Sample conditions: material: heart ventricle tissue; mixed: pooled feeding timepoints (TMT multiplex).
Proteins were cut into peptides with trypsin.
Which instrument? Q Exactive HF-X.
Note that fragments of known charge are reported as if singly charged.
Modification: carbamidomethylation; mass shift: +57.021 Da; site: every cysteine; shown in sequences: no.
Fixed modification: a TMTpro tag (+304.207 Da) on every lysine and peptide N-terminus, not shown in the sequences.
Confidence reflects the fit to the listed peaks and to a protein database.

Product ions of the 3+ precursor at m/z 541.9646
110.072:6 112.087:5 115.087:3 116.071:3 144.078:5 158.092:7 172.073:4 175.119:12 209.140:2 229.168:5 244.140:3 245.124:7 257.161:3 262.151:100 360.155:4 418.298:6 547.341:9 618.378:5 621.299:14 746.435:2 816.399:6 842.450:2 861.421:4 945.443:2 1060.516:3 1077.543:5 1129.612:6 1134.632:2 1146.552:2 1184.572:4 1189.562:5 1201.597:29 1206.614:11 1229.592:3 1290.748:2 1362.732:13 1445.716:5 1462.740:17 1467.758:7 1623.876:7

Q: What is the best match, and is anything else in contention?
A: LEAQTRPFDSR
Confidence: 99%

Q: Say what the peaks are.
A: {"262.15": "y2+", "621.30": "y5+", "1362.73": "b9+", "175.12": "y1+", "547.34": "b2+", "1623.88": "parent+", "158.09": "y1-NH3+", "245.12": "y2-NH3+", "418.30": "b1+", "1189.56": "y10-NH3+", "112.09": "imm R-NH3", "1077.54": "y9+", "618.38": "b3+", "861.42": "y7-NH3+", "360.16": "y3-NH3+", "244.14": "y2-H2O+", "1060.52": "y9-NH3+", "746.44": "b4+"}

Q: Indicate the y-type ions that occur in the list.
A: y1, y2, y5 and y9.